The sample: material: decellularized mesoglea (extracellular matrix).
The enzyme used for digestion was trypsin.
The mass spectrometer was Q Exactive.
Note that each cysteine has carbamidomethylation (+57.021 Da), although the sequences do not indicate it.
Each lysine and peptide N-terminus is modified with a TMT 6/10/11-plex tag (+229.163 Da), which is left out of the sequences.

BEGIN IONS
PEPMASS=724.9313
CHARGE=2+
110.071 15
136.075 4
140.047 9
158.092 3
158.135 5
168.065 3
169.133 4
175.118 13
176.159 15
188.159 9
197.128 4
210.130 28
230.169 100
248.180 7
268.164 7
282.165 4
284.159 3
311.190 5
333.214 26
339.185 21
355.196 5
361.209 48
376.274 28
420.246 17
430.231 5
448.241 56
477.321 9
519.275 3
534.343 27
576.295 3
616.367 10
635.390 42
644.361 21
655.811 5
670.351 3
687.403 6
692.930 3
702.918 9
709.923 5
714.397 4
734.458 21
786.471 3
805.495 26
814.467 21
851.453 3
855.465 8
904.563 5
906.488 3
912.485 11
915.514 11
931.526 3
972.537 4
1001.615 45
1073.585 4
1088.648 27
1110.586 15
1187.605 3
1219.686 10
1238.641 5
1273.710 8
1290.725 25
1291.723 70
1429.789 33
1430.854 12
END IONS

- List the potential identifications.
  {"MSPVAVTGTK": 0.99}

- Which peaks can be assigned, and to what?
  {"376.274": "y1 +K", "477.321": "y2 +T", "534.343": "y3 +G", "635.390": "y4 +T", "734.458": "y5 +V", "805.495": "y6 +A", "904.563": "y7 +V", "1001.615": "y8 +P", "1088.648": "y9 +S", "361.209": "b1 +M", "448.241": "b2 +S", "644.361": "b4 +PV", "814.467": "b6 +AV", "915.514": "b7 +T", "972.537": "b8 +G", "1073.585": "b9 +T", "430.231": "b2-H2O", "333.214": "a1", "420.246": "a2", "616.367": "a4", "786.471": "a6", "169.133": "internal PV-CO", "197.128": "internal PV", "268.164": "internal PVA", "284.159": "internal SPV", "355.196": "internal SPVA", "230.169": "intact tag"}

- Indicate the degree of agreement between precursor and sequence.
  The m/z calculates to 724.9310, so the error is +0.4 ppm.

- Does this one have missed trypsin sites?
  No.